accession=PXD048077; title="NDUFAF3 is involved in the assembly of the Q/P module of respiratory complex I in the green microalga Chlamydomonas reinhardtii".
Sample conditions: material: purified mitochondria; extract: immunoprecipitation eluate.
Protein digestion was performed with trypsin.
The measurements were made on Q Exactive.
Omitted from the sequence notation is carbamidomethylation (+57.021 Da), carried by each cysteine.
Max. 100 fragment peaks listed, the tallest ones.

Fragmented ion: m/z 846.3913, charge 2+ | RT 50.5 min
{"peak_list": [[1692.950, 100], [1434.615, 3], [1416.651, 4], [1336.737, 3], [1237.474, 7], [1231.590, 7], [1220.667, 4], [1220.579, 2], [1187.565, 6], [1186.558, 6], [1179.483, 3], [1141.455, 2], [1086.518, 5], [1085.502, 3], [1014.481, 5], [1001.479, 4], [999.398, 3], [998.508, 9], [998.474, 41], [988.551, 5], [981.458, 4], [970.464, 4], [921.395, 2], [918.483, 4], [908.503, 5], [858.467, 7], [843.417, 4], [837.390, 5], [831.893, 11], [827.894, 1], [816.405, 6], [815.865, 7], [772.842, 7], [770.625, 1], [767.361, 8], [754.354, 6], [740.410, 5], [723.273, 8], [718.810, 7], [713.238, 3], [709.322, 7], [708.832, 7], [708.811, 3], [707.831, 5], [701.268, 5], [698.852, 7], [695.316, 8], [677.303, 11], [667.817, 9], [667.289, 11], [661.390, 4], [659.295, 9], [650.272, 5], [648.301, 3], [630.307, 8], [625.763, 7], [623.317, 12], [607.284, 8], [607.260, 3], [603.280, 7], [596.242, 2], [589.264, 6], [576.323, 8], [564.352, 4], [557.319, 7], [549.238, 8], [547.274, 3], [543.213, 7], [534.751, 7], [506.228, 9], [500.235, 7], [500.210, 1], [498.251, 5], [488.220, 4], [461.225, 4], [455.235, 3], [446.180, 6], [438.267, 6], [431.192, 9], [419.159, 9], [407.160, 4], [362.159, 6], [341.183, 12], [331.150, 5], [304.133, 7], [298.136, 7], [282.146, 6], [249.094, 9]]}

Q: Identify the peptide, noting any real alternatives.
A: {"SAVTM(ox)TSPFMDAYVR": 0.99}

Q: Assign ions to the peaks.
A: 623.32 = y5, 754.35 = y6, 998.47 = y8, 1085.50 = y9, 1186.56 = y10, 667.29 = y11^2, 1434.62 = y12, 767.36 = y13^2, 506.23 = b5, 607.28 = b6, 981.46 = y8-17, 534.75 = y9-17^2, 1416.65 = y12-18, 708.81 = y12-18^2, 709.32 = y12-17^2, 341.18 = b4-18, 488.22 = b5-18, 589.26 = b6-18, 630.31 = b7-64, 837.39 = parent-18^2, 1187.57 = y10 isotope

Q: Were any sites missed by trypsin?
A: No site was missed.

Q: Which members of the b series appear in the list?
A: b5 and b6.

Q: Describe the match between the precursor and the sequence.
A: Theoretical m/z = 846.3920, thus error = -0.8 ppm.